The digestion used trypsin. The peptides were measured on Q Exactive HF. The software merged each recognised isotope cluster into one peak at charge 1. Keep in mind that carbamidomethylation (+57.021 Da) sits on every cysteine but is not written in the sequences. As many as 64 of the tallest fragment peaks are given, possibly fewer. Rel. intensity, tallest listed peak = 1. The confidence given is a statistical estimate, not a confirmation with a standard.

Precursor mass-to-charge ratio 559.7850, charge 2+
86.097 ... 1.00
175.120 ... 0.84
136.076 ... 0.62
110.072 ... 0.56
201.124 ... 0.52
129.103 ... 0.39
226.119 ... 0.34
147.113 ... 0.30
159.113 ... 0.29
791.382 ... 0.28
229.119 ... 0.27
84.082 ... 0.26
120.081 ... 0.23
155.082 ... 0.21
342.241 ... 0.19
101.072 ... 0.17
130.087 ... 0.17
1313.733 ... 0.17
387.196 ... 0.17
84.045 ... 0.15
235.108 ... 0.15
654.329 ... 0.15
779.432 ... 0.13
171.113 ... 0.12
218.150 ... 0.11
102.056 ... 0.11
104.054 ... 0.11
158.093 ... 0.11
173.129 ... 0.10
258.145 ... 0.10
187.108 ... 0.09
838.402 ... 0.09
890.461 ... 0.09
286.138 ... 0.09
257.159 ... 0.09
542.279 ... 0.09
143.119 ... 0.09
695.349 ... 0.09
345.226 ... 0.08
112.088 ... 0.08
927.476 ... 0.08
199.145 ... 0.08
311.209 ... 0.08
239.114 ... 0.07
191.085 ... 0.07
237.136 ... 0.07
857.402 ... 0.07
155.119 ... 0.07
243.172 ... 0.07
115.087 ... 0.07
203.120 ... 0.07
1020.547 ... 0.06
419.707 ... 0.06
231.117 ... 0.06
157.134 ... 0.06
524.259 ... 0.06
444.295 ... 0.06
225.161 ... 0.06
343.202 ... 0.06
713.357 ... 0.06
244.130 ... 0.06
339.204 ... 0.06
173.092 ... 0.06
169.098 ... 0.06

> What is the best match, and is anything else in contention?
{"DIVHTFMQK": "confident, 99%"}

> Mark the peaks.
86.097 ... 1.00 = immonium L/I
175.120 ... 0.84 = n/a
136.076 ... 0.62 = n/a
110.072 ... 0.56 = immonium H
201.124 ... 0.52 = a2
129.103 ... 0.39 = y1-18
226.119 ... 0.34 = n/a
147.113 ... 0.30 = y1
159.113 ... 0.29 = n/a
791.382 ... 0.28 = y6
229.119 ... 0.27 = b2
84.082 ... 0.26 = immonium K-17
120.081 ... 0.23 = immonium F
155.082 ... 0.21 = n/a
342.241 ... 0.19 = n/a
101.072 ... 0.17 = immonium Q
130.087 ... 0.17 = y1-17
1313.733 ... 0.17 = n/a
387.196 ... 0.17 = y6-18(2+)
84.045 ... 0.15 = immonium Q-17
235.108 ... 0.15 = n/a
654.329 ... 0.15 = y5
779.432 ... 0.13 = n/a
171.113 ... 0.12 = n/a
218.150 ... 0.11 = n/a
102.056 ... 0.11 = n/a
104.054 ... 0.11 = immonium M
158.093 ... 0.11 = n/a
173.129 ... 0.10 = n/a
258.145 ... 0.10 = y2-17
187.108 ... 0.09 = n/a
838.402 ... 0.09 = n/a
890.461 ... 0.09 = y7
286.138 ... 0.09 = n/a
257.159 ... 0.09 = y2-18
542.279 ... 0.09 = n/a
143.119 ... 0.09 = n/a
695.349 ... 0.09 = b6-18
345.226 ... 0.08 = n/a
112.088 ... 0.08 = n/a
927.476 ... 0.08 = n/a
199.145 ... 0.08 = n/a
311.209 ... 0.08 = n/a
239.114 ... 0.07 = n/a
191.085 ... 0.07 = n/a
237.136 ... 0.07 = n/a
857.402 ... 0.07 = n/a
155.119 ... 0.07 = n/a
243.172 ... 0.07 = n/a
115.087 ... 0.07 = n/a
203.120 ... 0.07 = n/a
1020.547 ... 0.06 = n/a
419.707 ... 0.06 = n/a
231.117 ... 0.06 = n/a
157.134 ... 0.06 = n/a
524.259 ... 0.06 = n/a
444.295 ... 0.06 = n/a
225.161 ... 0.06 = n/a
343.202 ... 0.06 = n/a
713.357 ... 0.06 = b6
244.130 ... 0.06 = n/a
339.204 ... 0.06 = n/a
173.092 ... 0.06 = n/a
169.098 ... 0.06 = n/a

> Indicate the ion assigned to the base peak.
The ion observed at m/z 86.097 is immonium L/I. It represents the immonium ion of leucine or isoleucine.

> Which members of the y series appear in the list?
y1, y5, y6 and y7.

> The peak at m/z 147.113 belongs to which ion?
m/z 147.113 is identified as y1, representing the last residue (K), charge 1+.

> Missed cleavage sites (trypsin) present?
Zero missed sites.